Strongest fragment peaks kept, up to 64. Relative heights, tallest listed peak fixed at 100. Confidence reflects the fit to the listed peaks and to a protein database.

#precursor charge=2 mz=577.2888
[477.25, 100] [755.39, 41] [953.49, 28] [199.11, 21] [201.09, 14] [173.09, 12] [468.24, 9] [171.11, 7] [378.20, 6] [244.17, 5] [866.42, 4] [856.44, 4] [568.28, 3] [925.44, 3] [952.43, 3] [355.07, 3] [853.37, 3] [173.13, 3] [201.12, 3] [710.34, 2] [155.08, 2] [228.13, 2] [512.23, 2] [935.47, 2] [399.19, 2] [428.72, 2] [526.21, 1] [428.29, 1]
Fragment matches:
  477.25 y(9) 2+
  755.39 y(7)
  953.49 y(9)
  199.11 internal PT
  201.09 b(2)
  173.09 a(2)
  468.24 y(9)-H2O 2+
  171.11 internal PT-CO
  378.20 y(7) 2+
  244.17 y(2)
  856.44 y(8)
  568.28 prec-H2O 2+
  512.23 internal PDDAL
  399.19 b(4)
  428.72 y(8) 2+
  526.21 internal PTPDD
  428.29 y(4)
Sequences that fit:
* AEPTPDDALPK (99%)
Modified residues: none | Molecular formula: C50H80N12O19 | Precursor error: -2.8 ppm | Protein's organism: Homo sapiens | Order not fixed by the main ion series: A1-E2, P5-D7, A8-L9, P10-K11

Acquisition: Derived from Homo sapiens. Fragmentation | HCD.